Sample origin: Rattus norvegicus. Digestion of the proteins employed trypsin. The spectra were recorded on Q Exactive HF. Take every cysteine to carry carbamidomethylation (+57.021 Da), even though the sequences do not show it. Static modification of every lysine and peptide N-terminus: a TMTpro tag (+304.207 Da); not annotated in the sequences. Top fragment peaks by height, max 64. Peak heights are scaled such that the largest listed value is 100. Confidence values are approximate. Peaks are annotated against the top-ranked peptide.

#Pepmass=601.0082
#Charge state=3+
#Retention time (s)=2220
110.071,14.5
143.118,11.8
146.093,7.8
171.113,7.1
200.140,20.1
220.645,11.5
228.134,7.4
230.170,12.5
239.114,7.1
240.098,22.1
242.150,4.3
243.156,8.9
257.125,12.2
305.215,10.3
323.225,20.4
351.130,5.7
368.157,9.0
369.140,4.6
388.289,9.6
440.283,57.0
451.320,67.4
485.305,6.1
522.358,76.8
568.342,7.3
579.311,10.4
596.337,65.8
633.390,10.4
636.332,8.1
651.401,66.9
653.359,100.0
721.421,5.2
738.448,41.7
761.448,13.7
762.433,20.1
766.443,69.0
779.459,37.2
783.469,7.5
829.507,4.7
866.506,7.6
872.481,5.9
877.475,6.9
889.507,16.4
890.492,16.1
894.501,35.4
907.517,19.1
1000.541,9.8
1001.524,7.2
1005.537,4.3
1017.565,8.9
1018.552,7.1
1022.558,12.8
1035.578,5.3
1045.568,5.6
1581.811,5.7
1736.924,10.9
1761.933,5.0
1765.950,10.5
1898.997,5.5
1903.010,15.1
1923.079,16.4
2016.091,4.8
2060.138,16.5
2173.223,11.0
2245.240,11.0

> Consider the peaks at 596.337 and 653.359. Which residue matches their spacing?
Gap: 57.022 | Match: glycine (G) | Residue mass: 57.021

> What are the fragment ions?
451.320 (y1+ +K) | 522.358 (y2+ +A) | 651.401 (y3+ +E) | 779.459 (y4+ +Q) | 907.517 (y5+ +Q) | 1035.578 (y6+ +Q) | 596.337 (b2+ +YQ) | 653.359 (b3+ +G) | 766.443 (b4+ +L) | 894.501 (b5+ +Q) | 1022.558 (b6+ +Q) | 633.390 (y3-H2O+) | 761.448 (y4-H2O+) | 762.433 (y4-NH3+) | 889.507 (y5-H2O+) | 890.492 (y5-NH3+) | 1017.565 (y6-H2O+) | 1018.552 (y6-NH3+) | 579.311 (b2-NH3+) | 636.332 (b3-NH3+) | 877.475 (b5-NH3+) | 1005.537 (b6-NH3+) | 440.283 (a1+) | 568.342 (a2+) | 738.448 (a4+) | 866.506 (a5+) | 143.118 (int(GL-CO)) | 171.113 (int(GL)) | 242.150 (int(LQ)) | 257.125 (int(QQ)) | 305.215 (tag ion)

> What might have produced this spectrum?
YQGLQQQEAK
Confidence in the match: 99%